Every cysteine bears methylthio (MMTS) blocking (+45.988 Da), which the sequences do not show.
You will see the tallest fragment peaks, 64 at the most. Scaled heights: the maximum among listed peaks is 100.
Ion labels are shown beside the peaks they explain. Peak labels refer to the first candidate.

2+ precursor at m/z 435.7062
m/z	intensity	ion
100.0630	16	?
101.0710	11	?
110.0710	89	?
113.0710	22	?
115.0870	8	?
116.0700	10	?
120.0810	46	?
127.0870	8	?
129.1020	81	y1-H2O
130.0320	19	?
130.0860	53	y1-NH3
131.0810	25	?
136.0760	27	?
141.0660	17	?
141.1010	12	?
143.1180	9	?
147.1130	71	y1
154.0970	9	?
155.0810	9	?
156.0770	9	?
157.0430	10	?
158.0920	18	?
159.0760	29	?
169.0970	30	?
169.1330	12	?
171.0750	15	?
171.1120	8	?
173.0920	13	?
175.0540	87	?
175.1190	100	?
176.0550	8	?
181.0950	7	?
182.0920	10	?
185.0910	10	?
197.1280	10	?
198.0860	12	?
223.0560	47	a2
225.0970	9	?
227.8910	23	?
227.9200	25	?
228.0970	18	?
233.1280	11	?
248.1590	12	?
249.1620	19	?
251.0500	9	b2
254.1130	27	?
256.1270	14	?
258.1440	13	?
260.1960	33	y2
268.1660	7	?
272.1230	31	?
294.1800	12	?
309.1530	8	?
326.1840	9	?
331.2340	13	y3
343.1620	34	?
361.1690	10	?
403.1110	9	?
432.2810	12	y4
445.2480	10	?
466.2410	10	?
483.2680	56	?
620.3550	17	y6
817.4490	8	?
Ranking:
1) TCSTTALK	98%
PTMs: only the fixed ones; Chemical formula: C34H63N9O13S2; Monoisotopic mass: 869.3987 Da; Bonds covered: 5 of 7; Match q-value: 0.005; Taxon: Homo sapiens; Precursor neutral mass: 869.398 Da

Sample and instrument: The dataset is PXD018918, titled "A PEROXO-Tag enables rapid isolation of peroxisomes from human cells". The sample comes from Homo sapiens. The sample: strain: HEK293T; material: whole-cell lysate; extract: none (whole-cell digest); pool: Control-PEROXO and HA-PEROXO cells combined, high pH fractionated. Proteolysis: trypsin. MS used: Q Exactive HF-X.